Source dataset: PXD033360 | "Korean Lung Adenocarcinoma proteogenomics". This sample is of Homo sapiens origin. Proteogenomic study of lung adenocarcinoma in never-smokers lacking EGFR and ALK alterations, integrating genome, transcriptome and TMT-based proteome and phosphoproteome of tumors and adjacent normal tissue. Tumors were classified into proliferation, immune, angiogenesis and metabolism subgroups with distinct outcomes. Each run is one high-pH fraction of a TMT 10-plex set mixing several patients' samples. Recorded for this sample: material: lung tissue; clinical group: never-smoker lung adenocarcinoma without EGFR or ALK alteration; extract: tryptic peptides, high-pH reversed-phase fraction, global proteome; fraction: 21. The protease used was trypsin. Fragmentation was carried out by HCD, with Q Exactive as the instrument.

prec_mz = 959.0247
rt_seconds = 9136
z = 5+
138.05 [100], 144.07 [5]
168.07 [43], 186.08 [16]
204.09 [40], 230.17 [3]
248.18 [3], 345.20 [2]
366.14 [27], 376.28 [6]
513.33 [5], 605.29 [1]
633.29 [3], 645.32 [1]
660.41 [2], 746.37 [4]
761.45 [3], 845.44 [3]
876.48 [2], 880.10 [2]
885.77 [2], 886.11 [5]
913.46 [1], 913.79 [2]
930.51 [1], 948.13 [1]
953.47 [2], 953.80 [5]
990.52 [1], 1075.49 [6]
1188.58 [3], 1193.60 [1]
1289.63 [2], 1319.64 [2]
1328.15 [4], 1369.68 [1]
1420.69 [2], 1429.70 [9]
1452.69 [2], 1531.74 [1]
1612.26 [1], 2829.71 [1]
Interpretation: (tmt)-DQC(cam)IVDDITYNVNDTFHK(tmt) carrying about 2134 Da of N-glycan of unsettled composition, taking the precursor as the M+2 isotope peak
Confidence: strong
Next best: n/a
Precursor neutral mass: 4790.087 Da
Annotated peaks:
138.05,oxonium HexNAc fragment
168.07,oxonium HexNAc-2H2O
204.09,oxonium HexNAc
366.14,oxonium HexHexNAc
186.08,oxonium HexNAc-H2O
1429.70,Y1++
1075.49,b7
376.28,y1
886.11,Y0+++ 13C
144.07,oxonium HexNAc fragment
513.33,y2
953.80,Y1+++ 13C
1328.15,Y0++
746.37,b4
633.29,b3
230.17,cleaved tag
761.45,y4
845.44,b5
1188.58,b8
885.77,Y0+++
345.20,b1
953.47,Y1+++
660.41,y3
876.48,y5
1452.69,b10
1289.63,b9
1612.26,Y3++
990.52,y6
605.29,a3